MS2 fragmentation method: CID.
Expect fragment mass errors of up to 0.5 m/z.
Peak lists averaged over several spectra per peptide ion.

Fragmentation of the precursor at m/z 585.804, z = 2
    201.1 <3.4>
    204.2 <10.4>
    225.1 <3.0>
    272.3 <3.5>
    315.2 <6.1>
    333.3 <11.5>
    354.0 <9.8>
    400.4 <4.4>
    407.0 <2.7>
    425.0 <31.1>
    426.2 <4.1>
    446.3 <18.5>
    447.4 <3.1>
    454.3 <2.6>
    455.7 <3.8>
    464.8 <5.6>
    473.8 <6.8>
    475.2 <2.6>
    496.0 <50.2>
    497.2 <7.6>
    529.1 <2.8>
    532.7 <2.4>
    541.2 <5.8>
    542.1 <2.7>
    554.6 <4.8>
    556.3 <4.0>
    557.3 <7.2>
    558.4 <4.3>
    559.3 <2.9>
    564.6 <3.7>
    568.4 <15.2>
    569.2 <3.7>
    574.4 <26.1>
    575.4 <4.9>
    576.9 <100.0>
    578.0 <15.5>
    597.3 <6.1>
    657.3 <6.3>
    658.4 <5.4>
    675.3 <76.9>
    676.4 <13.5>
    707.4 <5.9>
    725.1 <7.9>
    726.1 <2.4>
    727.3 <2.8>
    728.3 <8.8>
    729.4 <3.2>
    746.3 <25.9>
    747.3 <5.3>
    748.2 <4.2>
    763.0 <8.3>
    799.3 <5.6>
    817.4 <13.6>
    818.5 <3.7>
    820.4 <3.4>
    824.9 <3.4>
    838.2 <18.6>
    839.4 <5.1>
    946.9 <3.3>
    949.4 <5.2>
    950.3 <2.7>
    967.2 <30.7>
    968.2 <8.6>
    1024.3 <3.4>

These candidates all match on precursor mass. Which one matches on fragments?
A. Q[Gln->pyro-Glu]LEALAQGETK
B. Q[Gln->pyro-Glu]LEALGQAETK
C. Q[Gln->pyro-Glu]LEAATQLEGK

C (Q[Gln->pyro-Glu]LEAATQLEGK).

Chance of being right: 0.99
Explained peaks:
mz,ion
204.2,y2
333.3,y3
446.3,y4
574.4,y5
675.3,y6
746.3,y7
817.4,y8
225.1,b2
354.0,b3
425.0,b4
496.0,b5
597.3,b6
838.2,b8
967.2,b9
1024.3,b10
556.3,y5-H2O
557.3,y5-NH3
657.3,y6-H2O
728.3,y7-H2O
799.3,y8-H2O
407.0,b4-H2O
707.4,b7-H2O
820.4,b8-H2O
949.4,b9-H2O
576.9,precursor-H2O^2
447.4,y4 13C
575.4,y5 13C
676.4,y6 13C
747.3,y7 13C
818.5,y8 13C
968.2,b9 13C